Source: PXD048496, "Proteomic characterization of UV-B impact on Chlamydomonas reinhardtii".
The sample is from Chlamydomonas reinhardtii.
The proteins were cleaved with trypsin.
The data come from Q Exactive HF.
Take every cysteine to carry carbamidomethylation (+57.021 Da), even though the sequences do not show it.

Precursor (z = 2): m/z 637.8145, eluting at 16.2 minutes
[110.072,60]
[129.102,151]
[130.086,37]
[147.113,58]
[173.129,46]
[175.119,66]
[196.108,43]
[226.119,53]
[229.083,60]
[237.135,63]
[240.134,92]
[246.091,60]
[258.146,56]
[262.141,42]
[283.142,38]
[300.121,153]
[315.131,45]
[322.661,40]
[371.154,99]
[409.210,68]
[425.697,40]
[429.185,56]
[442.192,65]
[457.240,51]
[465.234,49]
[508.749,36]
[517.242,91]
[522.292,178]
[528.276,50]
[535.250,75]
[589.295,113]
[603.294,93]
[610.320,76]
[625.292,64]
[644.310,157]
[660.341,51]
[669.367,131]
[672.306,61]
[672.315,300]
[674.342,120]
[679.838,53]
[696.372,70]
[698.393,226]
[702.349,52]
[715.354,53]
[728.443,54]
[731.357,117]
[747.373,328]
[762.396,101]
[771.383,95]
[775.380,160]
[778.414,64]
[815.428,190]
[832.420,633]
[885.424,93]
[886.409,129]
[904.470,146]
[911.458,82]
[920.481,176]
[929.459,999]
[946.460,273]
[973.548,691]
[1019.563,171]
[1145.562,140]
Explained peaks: y1 = 147.113 | y8 = 762.396 | y10 = 904.470 | b2 = 229.083 | b3 = 300.121 | b4 = 371.154 | b5 = 442.192 | y1-H2O = 129.102 | y1-NH3 = 130.086 | y9-H2O = 815.428
Top hit: (fo)-EAAAAASTGVEAAK
Est. probability: 40%
Other contenders: something unlisted (60%)
Neutral mass: 1273.614 Da